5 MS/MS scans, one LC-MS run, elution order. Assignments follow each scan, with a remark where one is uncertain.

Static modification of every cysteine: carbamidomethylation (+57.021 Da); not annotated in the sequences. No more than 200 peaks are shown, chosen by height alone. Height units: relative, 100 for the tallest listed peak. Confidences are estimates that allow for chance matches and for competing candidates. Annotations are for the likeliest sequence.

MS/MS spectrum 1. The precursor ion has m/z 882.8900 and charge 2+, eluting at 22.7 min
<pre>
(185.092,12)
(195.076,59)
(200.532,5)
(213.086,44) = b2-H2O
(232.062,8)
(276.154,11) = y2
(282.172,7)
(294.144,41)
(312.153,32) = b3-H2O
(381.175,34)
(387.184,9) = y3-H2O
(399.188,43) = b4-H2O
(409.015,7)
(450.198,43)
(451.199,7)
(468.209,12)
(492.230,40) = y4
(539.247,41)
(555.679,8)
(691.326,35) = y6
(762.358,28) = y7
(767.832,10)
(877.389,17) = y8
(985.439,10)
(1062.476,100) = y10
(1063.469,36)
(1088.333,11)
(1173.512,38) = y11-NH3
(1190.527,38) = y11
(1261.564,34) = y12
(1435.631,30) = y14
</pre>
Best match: [Acetyl]-TSVSSAQGQDAAQSEEK
Assignment confidence: probable, 90%

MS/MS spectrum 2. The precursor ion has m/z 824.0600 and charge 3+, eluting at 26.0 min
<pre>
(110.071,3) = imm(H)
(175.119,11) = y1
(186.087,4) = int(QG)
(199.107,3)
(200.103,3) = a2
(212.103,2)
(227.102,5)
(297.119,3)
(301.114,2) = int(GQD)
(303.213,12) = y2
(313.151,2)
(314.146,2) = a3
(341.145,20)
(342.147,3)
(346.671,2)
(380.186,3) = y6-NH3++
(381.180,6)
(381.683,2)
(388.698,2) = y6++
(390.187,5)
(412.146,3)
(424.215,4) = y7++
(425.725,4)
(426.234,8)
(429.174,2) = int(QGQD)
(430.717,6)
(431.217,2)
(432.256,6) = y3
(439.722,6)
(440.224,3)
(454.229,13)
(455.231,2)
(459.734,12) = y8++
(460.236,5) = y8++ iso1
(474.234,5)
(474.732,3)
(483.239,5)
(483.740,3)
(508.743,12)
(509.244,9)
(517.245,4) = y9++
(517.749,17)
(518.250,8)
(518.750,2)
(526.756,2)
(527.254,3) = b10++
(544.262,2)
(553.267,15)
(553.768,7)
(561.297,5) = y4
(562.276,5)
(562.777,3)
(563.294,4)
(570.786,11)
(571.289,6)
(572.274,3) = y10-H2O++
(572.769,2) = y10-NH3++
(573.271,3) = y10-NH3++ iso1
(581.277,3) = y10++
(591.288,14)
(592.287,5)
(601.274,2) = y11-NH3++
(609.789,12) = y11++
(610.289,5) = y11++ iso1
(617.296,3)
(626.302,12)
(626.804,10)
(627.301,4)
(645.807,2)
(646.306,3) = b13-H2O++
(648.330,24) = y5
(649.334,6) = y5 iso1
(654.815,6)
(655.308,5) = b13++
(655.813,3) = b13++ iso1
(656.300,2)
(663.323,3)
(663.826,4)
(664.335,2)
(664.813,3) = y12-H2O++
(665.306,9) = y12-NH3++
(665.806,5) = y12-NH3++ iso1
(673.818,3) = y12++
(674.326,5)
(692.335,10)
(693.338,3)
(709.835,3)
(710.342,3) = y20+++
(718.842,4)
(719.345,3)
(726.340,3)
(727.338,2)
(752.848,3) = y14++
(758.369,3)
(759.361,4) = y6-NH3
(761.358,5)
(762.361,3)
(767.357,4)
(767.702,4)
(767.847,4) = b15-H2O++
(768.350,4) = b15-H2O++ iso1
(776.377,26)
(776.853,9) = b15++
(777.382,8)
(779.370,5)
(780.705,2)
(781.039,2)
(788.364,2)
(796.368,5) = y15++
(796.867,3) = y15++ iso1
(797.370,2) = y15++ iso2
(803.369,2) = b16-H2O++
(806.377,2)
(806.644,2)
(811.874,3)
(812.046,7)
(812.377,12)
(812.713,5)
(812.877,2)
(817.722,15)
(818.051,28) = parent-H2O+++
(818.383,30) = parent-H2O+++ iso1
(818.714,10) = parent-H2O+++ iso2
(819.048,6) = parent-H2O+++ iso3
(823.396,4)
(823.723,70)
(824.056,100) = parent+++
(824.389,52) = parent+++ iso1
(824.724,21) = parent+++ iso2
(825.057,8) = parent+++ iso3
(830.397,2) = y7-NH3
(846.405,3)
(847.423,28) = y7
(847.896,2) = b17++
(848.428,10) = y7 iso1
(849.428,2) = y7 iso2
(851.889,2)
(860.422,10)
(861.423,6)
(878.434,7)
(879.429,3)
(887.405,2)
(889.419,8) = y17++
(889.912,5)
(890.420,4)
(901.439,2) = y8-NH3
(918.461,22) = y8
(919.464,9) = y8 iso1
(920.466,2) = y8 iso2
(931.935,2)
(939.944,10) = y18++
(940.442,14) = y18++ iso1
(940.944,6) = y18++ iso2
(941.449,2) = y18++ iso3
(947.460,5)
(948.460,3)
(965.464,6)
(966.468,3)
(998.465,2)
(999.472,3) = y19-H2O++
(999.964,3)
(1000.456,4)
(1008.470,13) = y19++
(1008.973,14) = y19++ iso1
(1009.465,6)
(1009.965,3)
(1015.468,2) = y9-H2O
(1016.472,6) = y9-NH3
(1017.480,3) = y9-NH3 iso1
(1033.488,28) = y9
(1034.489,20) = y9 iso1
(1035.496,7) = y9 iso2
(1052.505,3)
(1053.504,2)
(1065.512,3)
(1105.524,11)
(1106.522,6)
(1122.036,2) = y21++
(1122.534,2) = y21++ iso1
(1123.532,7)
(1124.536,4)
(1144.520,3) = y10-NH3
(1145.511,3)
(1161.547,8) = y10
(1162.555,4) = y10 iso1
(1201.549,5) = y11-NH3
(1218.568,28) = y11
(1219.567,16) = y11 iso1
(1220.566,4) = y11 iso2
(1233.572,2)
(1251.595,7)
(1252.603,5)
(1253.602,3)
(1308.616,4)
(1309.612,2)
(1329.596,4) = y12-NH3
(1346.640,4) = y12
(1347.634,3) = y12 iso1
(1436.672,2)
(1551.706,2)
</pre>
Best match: [Acetyl]-QGNLHTSVSSAQGQDAAQSEEKR
Assignment confidence: probable, 90%

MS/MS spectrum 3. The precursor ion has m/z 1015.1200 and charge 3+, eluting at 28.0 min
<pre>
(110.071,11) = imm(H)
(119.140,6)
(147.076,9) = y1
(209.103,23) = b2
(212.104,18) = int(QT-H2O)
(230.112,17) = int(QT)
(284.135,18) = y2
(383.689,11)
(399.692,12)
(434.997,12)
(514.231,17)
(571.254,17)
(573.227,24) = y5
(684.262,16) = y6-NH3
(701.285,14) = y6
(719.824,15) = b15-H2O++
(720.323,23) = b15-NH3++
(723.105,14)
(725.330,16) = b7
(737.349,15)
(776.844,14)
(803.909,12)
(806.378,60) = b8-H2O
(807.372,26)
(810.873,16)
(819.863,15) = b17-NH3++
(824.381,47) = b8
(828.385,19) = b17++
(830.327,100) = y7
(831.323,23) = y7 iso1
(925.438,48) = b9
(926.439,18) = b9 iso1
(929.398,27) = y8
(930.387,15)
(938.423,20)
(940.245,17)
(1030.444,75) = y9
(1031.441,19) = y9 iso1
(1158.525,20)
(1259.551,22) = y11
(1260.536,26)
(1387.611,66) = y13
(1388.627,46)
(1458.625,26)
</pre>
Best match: AHQTGETVTGSGTQTQAGATQTVEQDSSHQ as its M+1 isotope
Assignment confidence: favoured, 65%
Not ruled out: AHQTGETVTGSGTQ[Deamidated]TQAGATQTVEQDSSHQ, outside chance, 15%; AHQTGETVTGSGTQTQ[Deamidated]AGATQTVEQDSSHQ, outside chance, 5%

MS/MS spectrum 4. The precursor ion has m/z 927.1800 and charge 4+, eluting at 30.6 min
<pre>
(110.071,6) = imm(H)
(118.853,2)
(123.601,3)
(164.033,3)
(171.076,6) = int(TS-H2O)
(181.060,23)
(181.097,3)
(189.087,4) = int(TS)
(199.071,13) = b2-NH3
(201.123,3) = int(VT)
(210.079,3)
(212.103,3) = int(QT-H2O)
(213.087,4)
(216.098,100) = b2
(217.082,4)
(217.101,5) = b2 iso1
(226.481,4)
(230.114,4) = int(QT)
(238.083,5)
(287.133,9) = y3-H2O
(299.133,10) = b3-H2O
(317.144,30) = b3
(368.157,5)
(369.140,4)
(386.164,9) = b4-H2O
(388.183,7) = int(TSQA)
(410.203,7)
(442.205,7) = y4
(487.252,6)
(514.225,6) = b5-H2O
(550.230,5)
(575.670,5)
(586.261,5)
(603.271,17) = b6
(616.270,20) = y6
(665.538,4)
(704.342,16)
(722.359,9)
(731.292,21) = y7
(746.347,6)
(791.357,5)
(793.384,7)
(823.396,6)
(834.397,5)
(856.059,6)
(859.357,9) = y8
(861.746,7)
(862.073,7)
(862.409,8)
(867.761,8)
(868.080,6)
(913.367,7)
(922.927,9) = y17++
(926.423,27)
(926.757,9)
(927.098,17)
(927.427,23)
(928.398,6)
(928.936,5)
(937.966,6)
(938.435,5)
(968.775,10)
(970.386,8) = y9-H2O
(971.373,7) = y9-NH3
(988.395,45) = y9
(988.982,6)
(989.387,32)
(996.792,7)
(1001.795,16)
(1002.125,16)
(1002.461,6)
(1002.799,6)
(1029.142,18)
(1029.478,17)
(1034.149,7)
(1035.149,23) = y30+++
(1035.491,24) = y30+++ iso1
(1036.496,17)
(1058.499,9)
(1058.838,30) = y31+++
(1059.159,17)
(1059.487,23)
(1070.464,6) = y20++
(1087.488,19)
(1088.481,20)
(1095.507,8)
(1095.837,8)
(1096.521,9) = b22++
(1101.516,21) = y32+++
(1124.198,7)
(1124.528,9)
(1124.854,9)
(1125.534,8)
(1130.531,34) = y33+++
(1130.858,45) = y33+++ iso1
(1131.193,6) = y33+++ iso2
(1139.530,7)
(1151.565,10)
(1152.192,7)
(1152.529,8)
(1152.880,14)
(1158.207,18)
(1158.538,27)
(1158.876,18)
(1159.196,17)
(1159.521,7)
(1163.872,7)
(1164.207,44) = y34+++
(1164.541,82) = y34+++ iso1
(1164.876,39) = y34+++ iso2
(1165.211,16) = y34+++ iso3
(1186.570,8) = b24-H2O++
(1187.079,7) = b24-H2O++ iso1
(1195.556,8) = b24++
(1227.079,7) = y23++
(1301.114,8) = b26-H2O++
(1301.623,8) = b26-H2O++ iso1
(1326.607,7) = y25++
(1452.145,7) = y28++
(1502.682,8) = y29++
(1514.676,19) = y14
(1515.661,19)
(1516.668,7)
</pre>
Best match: SQTSQAVTGGHAQIQ[Deamidated]AGTHTQTPTQTVEQDSSHQTG
Assignment confidence: uncertain, 55%
Not ruled out: SQTSQAVTGGHAQ[Deamidated]IQAGTHTQTPTQTVEQDSSHQTG, outside chance, 30%; SQTSQAVTGGHAQIQAGTHTQ[Deamidated]TPTQTVEQDSSHQTG, outside chance, 10%

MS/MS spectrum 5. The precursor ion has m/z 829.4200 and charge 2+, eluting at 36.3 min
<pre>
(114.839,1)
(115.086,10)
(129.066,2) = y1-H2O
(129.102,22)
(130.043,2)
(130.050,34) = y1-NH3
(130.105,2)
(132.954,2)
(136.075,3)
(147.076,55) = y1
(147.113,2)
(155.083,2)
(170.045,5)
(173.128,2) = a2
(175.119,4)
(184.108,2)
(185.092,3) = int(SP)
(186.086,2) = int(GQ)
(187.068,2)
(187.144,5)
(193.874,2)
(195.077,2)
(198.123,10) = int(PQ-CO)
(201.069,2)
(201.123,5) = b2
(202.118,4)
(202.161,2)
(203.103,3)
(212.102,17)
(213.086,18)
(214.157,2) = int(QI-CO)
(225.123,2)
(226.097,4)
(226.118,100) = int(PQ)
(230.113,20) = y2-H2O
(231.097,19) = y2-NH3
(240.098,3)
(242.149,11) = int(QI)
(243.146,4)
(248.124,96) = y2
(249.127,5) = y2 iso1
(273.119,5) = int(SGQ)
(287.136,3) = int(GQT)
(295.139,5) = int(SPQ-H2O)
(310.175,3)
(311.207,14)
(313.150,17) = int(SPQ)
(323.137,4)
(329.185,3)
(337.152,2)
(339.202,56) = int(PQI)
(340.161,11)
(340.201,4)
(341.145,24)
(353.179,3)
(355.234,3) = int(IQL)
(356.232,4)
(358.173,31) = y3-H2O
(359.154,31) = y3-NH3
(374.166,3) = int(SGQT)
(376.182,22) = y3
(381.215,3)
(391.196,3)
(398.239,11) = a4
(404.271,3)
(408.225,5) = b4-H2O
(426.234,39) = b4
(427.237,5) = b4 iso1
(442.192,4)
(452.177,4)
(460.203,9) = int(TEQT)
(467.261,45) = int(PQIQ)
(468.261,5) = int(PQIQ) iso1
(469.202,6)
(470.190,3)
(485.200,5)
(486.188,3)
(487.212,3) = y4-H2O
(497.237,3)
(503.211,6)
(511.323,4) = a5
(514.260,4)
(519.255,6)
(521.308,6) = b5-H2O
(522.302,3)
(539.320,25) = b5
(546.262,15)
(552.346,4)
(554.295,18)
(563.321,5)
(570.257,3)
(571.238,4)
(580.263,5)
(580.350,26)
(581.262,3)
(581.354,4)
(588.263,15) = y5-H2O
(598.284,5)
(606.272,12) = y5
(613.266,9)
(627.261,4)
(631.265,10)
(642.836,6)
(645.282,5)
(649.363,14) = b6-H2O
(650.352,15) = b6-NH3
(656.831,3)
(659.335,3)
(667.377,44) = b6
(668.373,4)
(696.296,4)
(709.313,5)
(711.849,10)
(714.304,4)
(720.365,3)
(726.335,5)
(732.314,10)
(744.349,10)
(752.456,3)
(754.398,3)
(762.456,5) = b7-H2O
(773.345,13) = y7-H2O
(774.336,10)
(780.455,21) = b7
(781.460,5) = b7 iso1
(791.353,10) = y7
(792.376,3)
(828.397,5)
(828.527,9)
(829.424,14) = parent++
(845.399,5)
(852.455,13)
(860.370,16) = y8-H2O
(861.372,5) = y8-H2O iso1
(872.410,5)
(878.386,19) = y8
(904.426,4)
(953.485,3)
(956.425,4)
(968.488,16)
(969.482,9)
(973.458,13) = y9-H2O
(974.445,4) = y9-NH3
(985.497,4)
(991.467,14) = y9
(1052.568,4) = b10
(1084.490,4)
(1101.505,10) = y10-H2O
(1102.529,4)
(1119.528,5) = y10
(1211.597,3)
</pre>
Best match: ISPQIQLSGQTEQTQ
Assignment confidence: secure, 99%

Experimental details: The origin of the sample is Homo sapiens. Fragmentation was carried out by HCD.